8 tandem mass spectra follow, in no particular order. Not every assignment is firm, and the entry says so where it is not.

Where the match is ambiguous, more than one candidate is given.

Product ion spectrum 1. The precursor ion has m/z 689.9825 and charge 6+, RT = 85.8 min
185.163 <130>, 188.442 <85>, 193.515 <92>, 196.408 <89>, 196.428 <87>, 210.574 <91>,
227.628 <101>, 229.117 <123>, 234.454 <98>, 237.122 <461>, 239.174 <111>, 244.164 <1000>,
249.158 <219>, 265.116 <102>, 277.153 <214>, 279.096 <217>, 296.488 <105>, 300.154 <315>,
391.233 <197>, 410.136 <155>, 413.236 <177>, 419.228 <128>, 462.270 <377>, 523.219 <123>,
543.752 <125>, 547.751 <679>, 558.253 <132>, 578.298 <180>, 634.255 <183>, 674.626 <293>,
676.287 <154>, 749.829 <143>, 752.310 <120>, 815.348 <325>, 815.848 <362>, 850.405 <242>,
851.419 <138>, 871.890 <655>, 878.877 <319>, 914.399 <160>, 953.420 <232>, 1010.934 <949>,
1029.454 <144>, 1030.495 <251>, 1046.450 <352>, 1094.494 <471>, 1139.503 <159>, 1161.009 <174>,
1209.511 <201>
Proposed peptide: TYLN(deam)GDHVTHPDFMLYDALDVVLYMDPM(ox)C(cam)LDAFPK picked at isotope +1
Chance of being right: 90%
Elemental formula: C187H273N41O57S4 | Theoretical neutral mass: 4132.8607 Da
Annotated peaks:
185.163 <130> [?], 188.442 <85> [?], 193.515 <92> [?], 196.408 <89> [?], 196.428 <87> [?], 210.574 <91> [?],
227.628 <101> [?], 229.117 <123> [int. LN(deam)], 234.454 <98> [?], 237.122 <461> [a2], 239.174 <111> [?], 244.164 <1000> [y2],
249.158 <219> [int. YL-CO], 265.116 <102> [b2], 277.153 <214> [int. YL], 279.096 <217> [int. YD], 296.488 <105> [?], 300.154 <315> [int. DAL],
391.233 <197> [y3], 410.136 <155> [int. YMD], 413.236 <177> [?], 419.228 <128> [?], 462.270 <377> [y4], 523.219 <123> [int. MLYD],
543.752 <125> [?], 547.751 <679> [y9++], 558.253 <132> [?], 578.298 <180> [?], 634.255 <183> [?], 674.626 <293> [?],
676.287 <154> [b12++], 749.829 <143> [b13++], 752.310 <120> [y12++], 815.348 <325> [b14++], 815.848 <362> [b14++ iso1], 850.405 <242> [y7],
851.419 <138> [?], 871.890 <655> [b15++], 878.877 <319> [?], 914.399 <160> [?], 953.420 <232> [b16++], 1010.934 <949> [b17++],
1029.454 <144> [?], 1030.495 <251> [y9-CH4SO], 1046.450 <352> [b18++], 1094.494 <471> [y9], 1139.503 <159> [b10], 1161.009 <174> [?],
1209.511 <201> [y10]

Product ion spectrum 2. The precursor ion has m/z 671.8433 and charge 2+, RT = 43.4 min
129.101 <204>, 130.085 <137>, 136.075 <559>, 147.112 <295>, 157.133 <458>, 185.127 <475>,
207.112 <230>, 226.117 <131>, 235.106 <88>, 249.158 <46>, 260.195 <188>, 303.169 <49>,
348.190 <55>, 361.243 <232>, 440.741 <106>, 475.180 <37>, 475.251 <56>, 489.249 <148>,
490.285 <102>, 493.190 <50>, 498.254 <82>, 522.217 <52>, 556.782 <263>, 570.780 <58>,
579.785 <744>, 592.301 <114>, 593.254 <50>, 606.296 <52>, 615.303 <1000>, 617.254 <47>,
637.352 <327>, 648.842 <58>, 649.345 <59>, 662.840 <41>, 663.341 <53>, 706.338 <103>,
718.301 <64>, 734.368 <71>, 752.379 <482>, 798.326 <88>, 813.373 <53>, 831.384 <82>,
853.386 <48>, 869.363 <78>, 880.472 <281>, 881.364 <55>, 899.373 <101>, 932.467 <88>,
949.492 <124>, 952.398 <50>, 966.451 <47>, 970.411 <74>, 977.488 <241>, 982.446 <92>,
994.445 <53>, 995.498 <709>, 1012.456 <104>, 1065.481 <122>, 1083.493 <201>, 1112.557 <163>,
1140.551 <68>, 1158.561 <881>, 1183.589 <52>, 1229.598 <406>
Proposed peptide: IAYS(fo)KDFETLK
Chance of being right: 90%
Elemental formula: C62H95N13O20 | Theoretical neutral mass: 1341.6816 Da | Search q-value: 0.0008
Annotated peaks:
129.101 <204> [y1-H2O], 130.085 <137> [y1-NH3], 136.075 <559> [immonium Y], 147.112 <295> [y1], 157.133 <458> [a2], 185.127 <475> [b2],
207.112 <230> [int. AY-CO], 226.117 <131> [?], 235.106 <88> [int. AY], 249.158 <46> [?], 260.195 <188> [y2], 303.169 <49> [?],
348.190 <55> [b3], 361.243 <232> [y3], 440.741 <106> [y7++], 475.180 <37> [?], 475.251 <56> [?], 489.249 <148> [y8-H2O++],
490.285 <102> [y4], 493.190 <50> [int. DFET], 498.254 <82> [y8++], 522.217 <52> [int. YS(fo)KD], 556.782 <263> [?], 570.780 <58> [y9-H2O++],
579.785 <744> [y9++], 592.301 <114> [?], 593.254 <50> [?], 606.296 <52> [y10-H2O++], 615.303 <1000> [y10++], 617.254 <47> [?],
637.352 <327> [y5], 648.842 <58> [?], 649.345 <59> [?], 662.840 <41> [p-H2O++], 663.341 <53> [p-H2O++ iso1], 706.338 <103> [b6],
718.301 <64> [?], 734.368 <71> [y6-H2O], 752.379 <482> [y6], 798.326 <88> [?], 813.373 <53> [?], 831.384 <82> [?],
853.386 <48> [?], 869.363 <78> [?], 880.472 <281> [y7], 881.364 <55> [?], 899.373 <101> [?], 932.467 <88> [?],
949.492 <124> [?], 952.398 <50> [?], 966.451 <47> [?], 970.411 <74> [?], 977.488 <241> [y8-H2O], 982.446 <92> [b8],
994.445 <53> [?], 995.498 <709> [y8], 1012.456 <104> [?], 1065.481 <122> [b9-H2O], 1083.493 <201> [b9], 1112.557 <163> [?],
1140.551 <68> [y9-H2O], 1158.561 <881> [y9], 1183.589 <52> [?], 1229.598 <406> [y10]

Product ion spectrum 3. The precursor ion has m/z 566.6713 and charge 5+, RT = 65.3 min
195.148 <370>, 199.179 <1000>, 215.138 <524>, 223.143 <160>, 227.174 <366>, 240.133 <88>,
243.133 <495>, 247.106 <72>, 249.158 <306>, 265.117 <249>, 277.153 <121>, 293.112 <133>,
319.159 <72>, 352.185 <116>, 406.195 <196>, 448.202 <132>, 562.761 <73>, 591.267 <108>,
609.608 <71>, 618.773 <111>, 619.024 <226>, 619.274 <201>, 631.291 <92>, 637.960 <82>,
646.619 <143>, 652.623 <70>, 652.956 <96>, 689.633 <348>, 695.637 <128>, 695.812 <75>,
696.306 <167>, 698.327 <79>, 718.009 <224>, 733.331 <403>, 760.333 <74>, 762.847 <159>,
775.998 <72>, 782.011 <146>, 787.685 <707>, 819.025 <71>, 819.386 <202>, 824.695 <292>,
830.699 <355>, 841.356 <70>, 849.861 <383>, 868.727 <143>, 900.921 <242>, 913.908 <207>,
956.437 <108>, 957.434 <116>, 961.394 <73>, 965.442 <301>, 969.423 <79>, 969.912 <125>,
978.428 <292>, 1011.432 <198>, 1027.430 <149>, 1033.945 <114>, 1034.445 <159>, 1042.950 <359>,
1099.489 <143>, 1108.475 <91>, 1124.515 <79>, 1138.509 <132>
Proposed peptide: unassigned

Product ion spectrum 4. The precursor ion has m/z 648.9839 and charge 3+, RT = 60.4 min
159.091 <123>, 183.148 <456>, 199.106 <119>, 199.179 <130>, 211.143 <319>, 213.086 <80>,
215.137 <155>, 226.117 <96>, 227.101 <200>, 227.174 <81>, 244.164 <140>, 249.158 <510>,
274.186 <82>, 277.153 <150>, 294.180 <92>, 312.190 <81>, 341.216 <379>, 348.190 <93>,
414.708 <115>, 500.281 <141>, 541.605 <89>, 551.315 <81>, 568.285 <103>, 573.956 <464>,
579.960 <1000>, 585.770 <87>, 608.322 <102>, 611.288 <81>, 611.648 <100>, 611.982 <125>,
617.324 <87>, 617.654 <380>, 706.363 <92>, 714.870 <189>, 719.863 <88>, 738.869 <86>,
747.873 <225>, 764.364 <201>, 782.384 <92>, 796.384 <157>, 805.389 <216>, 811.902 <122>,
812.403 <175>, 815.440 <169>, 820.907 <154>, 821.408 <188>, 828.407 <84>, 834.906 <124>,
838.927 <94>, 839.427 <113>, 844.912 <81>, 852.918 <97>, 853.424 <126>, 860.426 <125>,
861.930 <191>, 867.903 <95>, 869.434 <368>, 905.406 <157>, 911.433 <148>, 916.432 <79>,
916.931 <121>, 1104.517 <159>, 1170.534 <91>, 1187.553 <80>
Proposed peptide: not identified

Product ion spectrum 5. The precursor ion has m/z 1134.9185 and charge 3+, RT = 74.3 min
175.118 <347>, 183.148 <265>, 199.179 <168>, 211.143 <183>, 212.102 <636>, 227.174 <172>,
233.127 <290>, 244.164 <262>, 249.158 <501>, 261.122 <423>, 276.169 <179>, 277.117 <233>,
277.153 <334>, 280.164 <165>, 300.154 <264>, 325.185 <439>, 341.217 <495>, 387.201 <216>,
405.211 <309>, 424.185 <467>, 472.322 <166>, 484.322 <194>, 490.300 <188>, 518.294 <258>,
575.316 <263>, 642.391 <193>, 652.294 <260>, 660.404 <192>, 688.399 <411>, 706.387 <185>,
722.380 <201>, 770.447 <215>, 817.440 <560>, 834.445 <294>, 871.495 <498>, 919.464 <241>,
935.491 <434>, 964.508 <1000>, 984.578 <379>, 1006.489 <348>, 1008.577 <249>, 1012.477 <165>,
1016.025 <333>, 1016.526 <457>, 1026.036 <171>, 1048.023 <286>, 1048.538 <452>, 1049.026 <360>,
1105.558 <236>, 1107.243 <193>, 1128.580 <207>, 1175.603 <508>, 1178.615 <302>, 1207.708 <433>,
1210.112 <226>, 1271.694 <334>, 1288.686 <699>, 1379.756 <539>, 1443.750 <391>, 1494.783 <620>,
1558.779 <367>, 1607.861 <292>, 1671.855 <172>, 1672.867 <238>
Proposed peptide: KFELGLEFPNLP(ox)YYIDGDVKLTQSM(ox)AIIR
Chance of being right: 60%
Annotated peaks:
175.118 <347> [y1], 183.148 <265> [?], 199.179 <168> [?], 211.143 <183> [?], 212.102 <636> [?], 227.174 <172> [?],
233.127 <290> [?], 244.164 <262> [?], 249.158 <501> [?], 261.122 <423> [?], 276.169 <179> [b2], 277.117 <233> [?],
277.153 <334> [?], 280.164 <165> [?], 300.154 <264> [int. ELG], 325.185 <439> [int. PNL], 341.217 <495> [?], 387.201 <216> [b3-H2O],
405.211 <309> [b3], 424.185 <467> [?], 472.322 <166> [y4], 484.322 <194> [?], 490.300 <188> [a4], 518.294 <258> [b4],
575.316 <263> [b5], 642.391 <193> [y6-CH4SO], 652.294 <260> [?], 660.404 <192> [a6], 688.399 <411> [b6], 706.387 <185> [y6],
722.380 <201> [?], 770.447 <215> [y7-CH4SO], 817.440 <560> [b7], 834.445 <294> [y7], 871.495 <498> [y8-CH4SO], 919.464 <241> [?],
935.491 <434> [y8], 964.508 <1000> [b8], 984.578 <379> [y9-CH4SO], 1006.489 <348> [?], 1008.577 <249> [?], 1012.477 <165> [?],
1016.025 <333> [?], 1016.526 <457> [?], 1026.036 <171> [?], 1048.023 <286> [?], 1048.538 <452> [?], 1049.026 <360> [y18-H2O++],
1105.558 <236> [?], 1107.243 <193> [?], 1128.580 <207> [?], 1175.603 <508> [b10], 1178.615 <302> [?], 1207.708 <433> [?],
1210.112 <226> [?], 1271.694 <334> [?], 1288.686 <699> [b11], 1379.756 <539> [?], 1443.750 <391> [?], 1494.783 <620> [?],
1558.779 <367> [?], 1607.861 <292> [?], 1671.855 <172> [?], 1672.867 <238> [?]

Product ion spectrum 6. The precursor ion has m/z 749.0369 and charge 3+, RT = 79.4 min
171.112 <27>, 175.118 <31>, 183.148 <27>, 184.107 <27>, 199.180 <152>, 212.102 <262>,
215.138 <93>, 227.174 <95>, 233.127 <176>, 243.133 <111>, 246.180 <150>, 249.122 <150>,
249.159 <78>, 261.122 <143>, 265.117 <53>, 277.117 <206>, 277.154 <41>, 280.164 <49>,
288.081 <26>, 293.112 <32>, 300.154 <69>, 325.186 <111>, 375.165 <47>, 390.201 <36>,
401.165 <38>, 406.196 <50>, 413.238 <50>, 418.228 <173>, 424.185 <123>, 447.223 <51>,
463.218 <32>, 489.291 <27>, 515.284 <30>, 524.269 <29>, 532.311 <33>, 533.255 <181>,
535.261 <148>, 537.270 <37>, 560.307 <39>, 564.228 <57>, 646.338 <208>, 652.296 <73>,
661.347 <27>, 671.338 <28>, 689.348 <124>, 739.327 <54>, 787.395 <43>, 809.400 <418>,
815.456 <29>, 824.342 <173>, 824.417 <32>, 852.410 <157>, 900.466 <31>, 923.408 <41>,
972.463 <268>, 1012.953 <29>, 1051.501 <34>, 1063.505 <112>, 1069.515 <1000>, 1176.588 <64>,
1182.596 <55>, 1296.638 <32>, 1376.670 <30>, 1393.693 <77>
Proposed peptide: unidentified

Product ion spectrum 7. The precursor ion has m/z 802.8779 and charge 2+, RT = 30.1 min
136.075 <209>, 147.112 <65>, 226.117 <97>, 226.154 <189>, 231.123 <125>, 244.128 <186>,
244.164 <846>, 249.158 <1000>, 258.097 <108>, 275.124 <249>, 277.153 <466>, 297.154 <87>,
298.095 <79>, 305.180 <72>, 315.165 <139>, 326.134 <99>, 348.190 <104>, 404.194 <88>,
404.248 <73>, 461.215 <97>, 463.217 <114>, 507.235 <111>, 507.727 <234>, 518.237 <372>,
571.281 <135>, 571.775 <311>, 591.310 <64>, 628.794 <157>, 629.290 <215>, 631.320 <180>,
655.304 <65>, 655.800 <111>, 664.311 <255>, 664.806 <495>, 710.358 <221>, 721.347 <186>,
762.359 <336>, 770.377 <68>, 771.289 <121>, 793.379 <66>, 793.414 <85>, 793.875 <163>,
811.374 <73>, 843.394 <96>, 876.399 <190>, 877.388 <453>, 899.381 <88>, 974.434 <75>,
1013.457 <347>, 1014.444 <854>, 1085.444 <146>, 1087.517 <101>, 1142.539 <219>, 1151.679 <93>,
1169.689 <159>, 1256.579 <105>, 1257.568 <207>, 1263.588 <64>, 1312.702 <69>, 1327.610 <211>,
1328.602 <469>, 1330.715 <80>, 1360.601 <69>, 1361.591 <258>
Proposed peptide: YIADKHN(deam)MLGGC(cam)PK
Chance of being right: 99%
Elemental formula: C69H109N19O21S2 | Theoretical neutral mass: 1603.7487 Da | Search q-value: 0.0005
Annotated peaks:
136.075 <209> [immonium Y], 147.112 <65> [y1], 226.117 <97> [?], 226.154 <189> [y2-H2O], 231.123 <125> [?], 244.128 <186> [int. DK],
244.164 <846> [y2], 249.158 <1000> [a2], 258.097 <108> [?], 275.124 <249> [?], 277.153 <466> [b2], 297.154 <87> [?],
298.095 <79> [?], 305.180 <72> [?], 315.165 <139> [int. ADK], 326.134 <99> [?], 348.190 <104> [b3], 404.194 <88> [y3],
404.248 <73> [?], 461.215 <97> [y4], 463.217 <114> [b4], 507.235 <111> [?], 507.727 <234> [y9++], 518.237 <372> [y5],
571.281 <135> [?], 571.775 <311> [y10++], 591.310 <64> [b5], 628.794 <157> [?], 629.290 <215> [y11++], 631.320 <180> [y6],
655.304 <65> [?], 655.800 <111> [y12-H2O++], 664.311 <255> [?], 664.806 <495> [y12++], 710.358 <221> [b6-H2O], 721.347 <186> [y13++],
762.359 <336> [y7], 770.377 <68> [?], 771.289 <121> [?], 793.379 <66> [?], 793.414 <85> [?], 793.875 <163> [p-H2O++],
811.374 <73> [?], 843.394 <96> [b7], 876.399 <190> [?], 877.388 <453> [y8], 899.381 <88> [?], 974.434 <75> [b8],
1013.457 <347> [?], 1014.444 <854> [y9], 1085.444 <146> [?], 1087.517 <101> [b9], 1142.539 <219> [y10], 1151.679 <93> [?],
1169.689 <159> [?], 1256.579 <105> [?], 1257.568 <207> [y11], 1263.588 <64> [?], 1312.702 <69> [?], 1327.610 <211> [?],
1328.602 <469> [y12], 1330.715 <80> [?], 1360.601 <69> [?], 1361.591 <258> [b12]

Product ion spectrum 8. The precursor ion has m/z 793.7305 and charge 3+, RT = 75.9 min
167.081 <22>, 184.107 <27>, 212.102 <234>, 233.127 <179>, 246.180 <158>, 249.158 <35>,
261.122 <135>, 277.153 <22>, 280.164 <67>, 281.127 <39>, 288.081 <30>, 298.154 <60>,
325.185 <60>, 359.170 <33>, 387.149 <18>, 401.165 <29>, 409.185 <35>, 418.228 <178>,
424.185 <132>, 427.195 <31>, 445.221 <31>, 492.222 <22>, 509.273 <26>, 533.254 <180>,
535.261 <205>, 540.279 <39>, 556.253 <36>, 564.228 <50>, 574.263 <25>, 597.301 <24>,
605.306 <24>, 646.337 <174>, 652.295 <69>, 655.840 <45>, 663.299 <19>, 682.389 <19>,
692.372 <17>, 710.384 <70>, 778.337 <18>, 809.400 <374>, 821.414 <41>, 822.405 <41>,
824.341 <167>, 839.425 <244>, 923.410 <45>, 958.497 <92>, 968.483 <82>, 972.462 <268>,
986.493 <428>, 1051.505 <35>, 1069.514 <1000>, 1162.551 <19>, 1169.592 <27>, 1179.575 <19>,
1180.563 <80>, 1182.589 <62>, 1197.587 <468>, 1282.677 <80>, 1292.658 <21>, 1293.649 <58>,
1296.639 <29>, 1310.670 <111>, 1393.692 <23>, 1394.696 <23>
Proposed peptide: KFELGLEFPNLPYYIDGDVK and a sodium ion in place of a proton (+21.982 Da), position not fixed by the fragments
Chance of being right: 90%
Annotated peaks:
167.081 <22> [?], 184.107 <27> [int. PN-CO], 212.102 <234> [int. PN], 233.127 <179> [int. PY-CO], 246.180 <158> [y2], 249.158 <35> [int. YI-CO],
261.122 <135> [int. PY], 277.153 <22> [int. YI], 280.164 <67> [?], 281.127 <39> [?], 288.081 <30> [int. DGD], 298.154 <60> [?],
325.185 <60> [int. PNL], 359.170 <33> [int. FPN], 387.149 <18> [int. DGDV], 401.165 <29> [int. IDGD], 409.185 <35> [b3-H2O], 418.228 <178> [y4],
424.185 <132> [int. PYY], 427.195 <31> [b3], 445.221 <31> [?], 492.222 <22> [?], 509.273 <26> [?], 533.254 <180> [y5],
535.261 <205> [y9++], 540.279 <39> [b4], 556.253 <36> [?], 564.228 <50> [?], 574.263 <25> [?], 597.301 <24> [b5],
605.306 <24> [?], 646.337 <174> [y6], 652.295 <69> [int. PYYID], 655.840 <45> [b11++], 663.299 <19> [?], 682.389 <19> [a6],
692.372 <17> [b6-H2O], 710.384 <70> [b6], 778.337 <18> [?], 809.400 <374> [y7], 821.414 <41> [b7-H2O], 822.405 <41> [?],
824.341 <167> [?], 839.425 <244> [b7], 923.410 <45> [?], 958.497 <92> [a8], 968.483 <82> [b8-H2O], 972.462 <268> [y8],
986.493 <428> [b8], 1051.505 <35> [y9-H2O], 1069.514 <1000> [y9], 1162.551 <19> [?], 1169.592 <27> [a10], 1179.575 <19> [b10-H2O],
1180.563 <80> [b10-NH3], 1182.589 <62> [y10], 1197.587 <468> [b10], 1282.677 <80> [a11], 1292.658 <21> [b11-H2O], 1293.649 <58> [b11-NH3],
1296.639 <29> [y11], 1310.670 <111> [b11], 1393.692 <23> [y12], 1394.696 <23> [y12 iso1]

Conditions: The sample is from Mus musculus. GST-Rac1-G15A pull-down on glutathione beads from fMLP-treated neutrophils; short SDS-PAGE, in-gel trypsin digestion, high-pH reversed-phase fractionation into four fractions (Oasis HLB tips); nanoLC-MS/MS on Orbitrap with FAIMS-Pro. Experimental condition: material: neutrophils; treatment: fMLP; bait GST-Rac1-G15A; extract: GST-Rac1-G15A pull-down, high-pH reversed-phase fractions. For digestion, trypsin was used. Recorded with HCD fragmentation (instrument: Orbitrap Fusion Lumos).